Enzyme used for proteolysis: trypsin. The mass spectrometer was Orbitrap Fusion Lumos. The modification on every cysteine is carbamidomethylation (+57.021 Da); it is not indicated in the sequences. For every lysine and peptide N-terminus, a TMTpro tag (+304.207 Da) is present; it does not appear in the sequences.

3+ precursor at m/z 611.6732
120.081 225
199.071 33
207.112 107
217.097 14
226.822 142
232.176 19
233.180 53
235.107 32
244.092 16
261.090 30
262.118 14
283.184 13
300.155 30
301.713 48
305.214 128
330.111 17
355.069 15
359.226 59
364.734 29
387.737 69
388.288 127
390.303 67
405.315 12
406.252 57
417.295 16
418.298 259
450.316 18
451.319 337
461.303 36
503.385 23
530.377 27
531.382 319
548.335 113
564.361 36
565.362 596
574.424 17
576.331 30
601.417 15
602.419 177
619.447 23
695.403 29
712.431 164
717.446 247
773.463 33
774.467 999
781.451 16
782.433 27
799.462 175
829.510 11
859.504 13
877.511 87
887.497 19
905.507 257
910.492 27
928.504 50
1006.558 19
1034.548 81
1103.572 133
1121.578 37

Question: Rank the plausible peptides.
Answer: LLADGMESFNK (confident)

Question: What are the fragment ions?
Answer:
* 774.467 = b5
* 565.362 = y2
* 451.319 = y1
* 531.382 = b2
* 418.298 = b1
* 905.507 = b6
* 717.446 = b4
* 120.081 = Imm-F
* 602.419 = b3
* 799.462 = y4
* 712.431 = y3
* 1103.572 = b8-H2O
* 305.214 = cleaved tag
* 548.335 = y2-NH3
* 207.112 = internal-SF-CO
* 877.511 = a6
* 1034.548 = b7
* 390.303 = a1
* 928.504 = y5
* 1121.578 = b8
* 235.107 = internal-SF
* 261.090 = internal-ME
* 300.155 = internal-LAD
* 695.403 = y3-NH3
* 910.492 = y5-H2O
* 782.433 = y4-NH3
* 503.385 = a2
* 1006.558 = a7
* 887.497 = b6-H2O
* 574.424 = a3
* 244.092 = internal-ADG
* 781.451 = y4-H2O
* 262.118 = internal-FN
* 217.097 = internal-SF-H2O
* 283.184 = y2^2

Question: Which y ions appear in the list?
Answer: y1, y2, y3, y4 and y5.